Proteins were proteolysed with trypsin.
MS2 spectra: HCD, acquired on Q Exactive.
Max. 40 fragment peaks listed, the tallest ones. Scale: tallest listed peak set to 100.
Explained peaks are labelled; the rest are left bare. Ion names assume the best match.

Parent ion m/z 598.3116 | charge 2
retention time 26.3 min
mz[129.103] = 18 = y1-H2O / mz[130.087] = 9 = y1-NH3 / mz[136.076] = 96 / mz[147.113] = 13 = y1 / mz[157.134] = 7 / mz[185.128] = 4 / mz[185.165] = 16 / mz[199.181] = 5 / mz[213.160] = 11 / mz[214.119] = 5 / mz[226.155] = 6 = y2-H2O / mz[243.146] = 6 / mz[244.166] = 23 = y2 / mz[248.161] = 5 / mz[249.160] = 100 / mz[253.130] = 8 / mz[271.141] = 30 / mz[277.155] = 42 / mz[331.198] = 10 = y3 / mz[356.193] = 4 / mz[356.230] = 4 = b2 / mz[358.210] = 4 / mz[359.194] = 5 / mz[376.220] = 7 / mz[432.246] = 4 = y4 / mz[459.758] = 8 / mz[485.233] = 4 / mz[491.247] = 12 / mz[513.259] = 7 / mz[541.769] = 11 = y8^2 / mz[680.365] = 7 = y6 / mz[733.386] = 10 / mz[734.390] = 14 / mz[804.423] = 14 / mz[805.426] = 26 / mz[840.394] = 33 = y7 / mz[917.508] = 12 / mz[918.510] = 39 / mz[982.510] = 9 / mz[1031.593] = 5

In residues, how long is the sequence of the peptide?
A total of 9 residues.

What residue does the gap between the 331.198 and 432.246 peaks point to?
The gap comes to 101.048. The residue that fits is threonine (T), residue mass 101.048.

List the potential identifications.
LK(+114.04)C(+57.02)TFTSPK, 99%

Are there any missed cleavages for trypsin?
Missed sites: 0.

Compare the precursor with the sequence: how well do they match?
Computed m/z 598.3106, giving +1.6 ppm error.

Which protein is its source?
Protein wntless homolog (WLS, Q5T9L3), residues 160 to 168.